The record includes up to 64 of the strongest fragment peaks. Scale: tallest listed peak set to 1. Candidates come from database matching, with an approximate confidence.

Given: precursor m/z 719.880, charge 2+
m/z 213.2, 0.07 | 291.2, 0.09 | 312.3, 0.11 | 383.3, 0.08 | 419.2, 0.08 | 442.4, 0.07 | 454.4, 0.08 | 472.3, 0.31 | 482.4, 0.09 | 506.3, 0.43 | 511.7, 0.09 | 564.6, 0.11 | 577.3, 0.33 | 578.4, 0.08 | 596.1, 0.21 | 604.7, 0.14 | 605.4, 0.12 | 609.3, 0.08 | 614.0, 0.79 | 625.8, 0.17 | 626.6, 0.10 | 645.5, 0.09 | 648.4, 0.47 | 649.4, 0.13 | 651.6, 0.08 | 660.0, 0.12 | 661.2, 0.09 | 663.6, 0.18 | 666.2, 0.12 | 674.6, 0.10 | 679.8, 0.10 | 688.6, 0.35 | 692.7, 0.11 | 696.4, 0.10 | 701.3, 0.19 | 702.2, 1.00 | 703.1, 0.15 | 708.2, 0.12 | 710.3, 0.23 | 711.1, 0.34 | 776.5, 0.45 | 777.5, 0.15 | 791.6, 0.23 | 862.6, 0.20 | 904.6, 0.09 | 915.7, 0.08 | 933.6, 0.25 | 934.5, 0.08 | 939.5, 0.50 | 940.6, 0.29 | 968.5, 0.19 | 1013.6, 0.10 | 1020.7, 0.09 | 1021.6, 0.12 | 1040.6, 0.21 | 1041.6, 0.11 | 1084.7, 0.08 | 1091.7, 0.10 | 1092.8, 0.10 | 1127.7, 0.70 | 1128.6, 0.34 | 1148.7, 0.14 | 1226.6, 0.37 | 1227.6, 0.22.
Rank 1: VIVSTYQAASGAGSK (99%)
PTMs: none | Calculated monoisotopic mass: 1437.7464 Da | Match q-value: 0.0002 | Measured neutral mass: 1437.745 Da | Stretches of unproven order: V1-I2, G11-A12, G13-K15
Identified fragments: 291.2 [y(3)], 419.2 [y(5)], 506.3 [y(6)], 577.3 [y(7)], 648.4 [y(8)], 776.5 [y(9)], 939.5 [y(10)], 1040.6 [y(11)], 1127.7 [y(12)], 564.6 [y(12)^2], 1226.6 [y(13)], 614.0 [y(13)^2], 213.2 [b(2)], 312.3 [b(3)], 663.6 [b(6)], 791.6 [b(7)], 862.6 [b(8)], 933.6 [b(9)], 1020.7 [b(10)], 1148.7 [b(12)], 482.4 [b(5)-H2O], 645.5 [b(6)-H2O], 915.7 [b(9)-H2O], 711.1 [precursor-H2O^2], 578.4 [y(7) M+1], 649.4 [y(8) M+1], 777.5 [y(9) M+1], 934.5 [b(9) M+1], 940.6 [y(10) M+1], 1041.6 [y(11) M+1], 1128.6 [y(12) M+1], 1227.6 [y(13) M+1]

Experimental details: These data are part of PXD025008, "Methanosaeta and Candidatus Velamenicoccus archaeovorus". The peptides come from proteins digested with trypsin. Measured on LTQ Orbitrap Velos (CID). Low-resolution MS/MS; allow 0.5 m/z on fragment masses.